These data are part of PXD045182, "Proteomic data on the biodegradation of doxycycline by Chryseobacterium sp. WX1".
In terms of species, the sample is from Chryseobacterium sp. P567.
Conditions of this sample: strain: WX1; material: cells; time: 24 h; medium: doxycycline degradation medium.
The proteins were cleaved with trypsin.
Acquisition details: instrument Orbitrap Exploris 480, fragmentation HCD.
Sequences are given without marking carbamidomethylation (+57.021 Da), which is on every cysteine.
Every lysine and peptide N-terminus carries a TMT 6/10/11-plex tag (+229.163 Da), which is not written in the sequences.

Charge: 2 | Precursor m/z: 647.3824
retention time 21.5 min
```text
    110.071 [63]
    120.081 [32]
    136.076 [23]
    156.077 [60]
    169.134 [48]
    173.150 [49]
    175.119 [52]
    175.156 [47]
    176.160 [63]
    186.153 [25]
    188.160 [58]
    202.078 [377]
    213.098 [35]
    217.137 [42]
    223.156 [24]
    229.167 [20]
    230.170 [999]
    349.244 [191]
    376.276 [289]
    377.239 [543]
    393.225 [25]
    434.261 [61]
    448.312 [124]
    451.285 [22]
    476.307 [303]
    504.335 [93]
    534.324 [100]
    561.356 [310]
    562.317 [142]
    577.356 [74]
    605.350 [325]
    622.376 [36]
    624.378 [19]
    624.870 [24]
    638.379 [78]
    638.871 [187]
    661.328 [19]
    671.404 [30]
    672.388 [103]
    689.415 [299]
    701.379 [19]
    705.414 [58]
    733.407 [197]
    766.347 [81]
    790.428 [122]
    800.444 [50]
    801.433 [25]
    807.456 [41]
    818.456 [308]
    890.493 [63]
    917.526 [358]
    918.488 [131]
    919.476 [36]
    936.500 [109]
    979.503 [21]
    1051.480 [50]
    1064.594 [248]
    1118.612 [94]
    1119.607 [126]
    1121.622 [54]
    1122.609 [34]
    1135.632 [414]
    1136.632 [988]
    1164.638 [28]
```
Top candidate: FVEQGQK
Confidence: 0.99
Modified residues: only the fixed ones
Molecular formula: C53[13C]8H98N12[15N]2O16
Calculated monoisotopic mass: 1292.7494 Da
Backbone bonds with an ion: 6 of 6
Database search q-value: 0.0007
Order taken from the database: none
Peaks accounted for:
```text
    110.071 [63] none
    120.081 [32] imm F
    136.076 [23] none
    156.077 [60] none
    169.134 [48] none
    173.150 [49] none
    175.119 [52] none
    175.156 [47] none
    176.160 [63] none
    186.153 [25] none
    188.160 [58] none
    202.078 [377] none
    213.098 [35] none
    217.137 [42] none
    223.156 [24] none
    229.167 [20] none
    230.170 [999] intact tag
    349.244 [191] a1
    376.276 [289] y1
    377.239 [543] b1
    393.225 [25] none
    434.261 [61] none
    448.312 [124] a2
    451.285 [22] none
    476.307 [303] b2
    504.335 [93] y2
    534.324 [100] none
    561.356 [310] y3
    562.317 [142] none
    577.356 [74] a3
    605.350 [325] b3
    622.376 [36] none
    624.378 [19] none
    624.870 [24] none
    638.379 [78] precursor-H2O++
    638.871 [187] precursor-NH3++
    661.328 [19] none
    671.404 [30] y4-H2O
    672.388 [103] y4-NH3
    689.415 [299] y4
    701.379 [19] none
    705.414 [58] a4
    733.407 [197] b4
    766.347 [81] none
    790.428 [122] b5
    800.444 [50] y5-H2O
    801.433 [25] y5-NH3
    807.456 [41] none
    818.456 [308] y5
    890.493 [63] a6
    917.526 [358] y6
    918.488 [131] b6
    919.476 [36] none
    936.500 [109] none
    979.503 [21] none
    1051.480 [50] none
    1064.594 [248] none
    1118.612 [94] none
    1119.607 [126] none
    1121.622 [54] none
    1122.609 [34] none
    1135.632 [414] none
    1136.632 [988] none
    1164.638 [28] none
```